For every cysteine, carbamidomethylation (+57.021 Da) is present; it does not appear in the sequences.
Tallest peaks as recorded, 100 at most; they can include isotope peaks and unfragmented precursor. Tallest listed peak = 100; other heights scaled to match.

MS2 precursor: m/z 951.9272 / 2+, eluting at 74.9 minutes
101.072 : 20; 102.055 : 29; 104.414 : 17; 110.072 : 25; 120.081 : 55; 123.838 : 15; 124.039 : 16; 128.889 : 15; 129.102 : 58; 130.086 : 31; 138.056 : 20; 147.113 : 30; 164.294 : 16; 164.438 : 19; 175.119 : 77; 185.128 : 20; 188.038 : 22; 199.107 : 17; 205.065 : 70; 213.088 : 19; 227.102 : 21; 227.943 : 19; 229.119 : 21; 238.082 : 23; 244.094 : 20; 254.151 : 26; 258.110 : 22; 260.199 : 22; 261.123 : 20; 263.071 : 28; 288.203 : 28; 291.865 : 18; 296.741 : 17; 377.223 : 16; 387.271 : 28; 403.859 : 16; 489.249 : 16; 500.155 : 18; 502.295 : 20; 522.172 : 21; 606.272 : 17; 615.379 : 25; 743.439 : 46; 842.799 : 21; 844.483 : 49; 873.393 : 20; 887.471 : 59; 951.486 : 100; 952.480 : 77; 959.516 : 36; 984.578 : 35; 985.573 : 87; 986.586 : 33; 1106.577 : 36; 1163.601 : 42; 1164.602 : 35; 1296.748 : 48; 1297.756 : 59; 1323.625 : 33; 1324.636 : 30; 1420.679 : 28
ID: GM[Oxidation]LDM[Oxidation]CGFDTGALDVIR
Confidence: 99%
Could also be: -
Calculated monoisotopic mass: 1901.8322 Da | Share of listed intensity explained: 33% | Cleavages seen: 12 of 16 | Protein: RNA-binding protein RO60 (RO60, P10155) | Observed mass: 1901.840 Da | Residues whose order the peaks leave open: G1-M2, L3-M5, G11-A12
Labelled peaks:
  175.119 y_1
  288.203 y_2
  387.271 y_3
  502.295 y_4
  615.379 y_5
  743.439 y_7
  844.483 y_8
  959.516 y_9
  1106.577 y_10
  1163.601 y_11
  1323.625 y_12
  205.065 b_2
  254.151 b_3-CH4SO
  120.081 imm. F
  1164.602 y_11 M+1
  1324.636 y_12 M+1

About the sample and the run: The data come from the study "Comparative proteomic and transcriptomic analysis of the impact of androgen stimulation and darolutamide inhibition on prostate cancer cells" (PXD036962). Species sampled: Homo sapiens. Sample conditions: strain: VCaP; material: prostate cancer cell line. Peptides were produced with trypsin as the protease. MS2 spectra: HCD, acquired on Q Exactive Plus.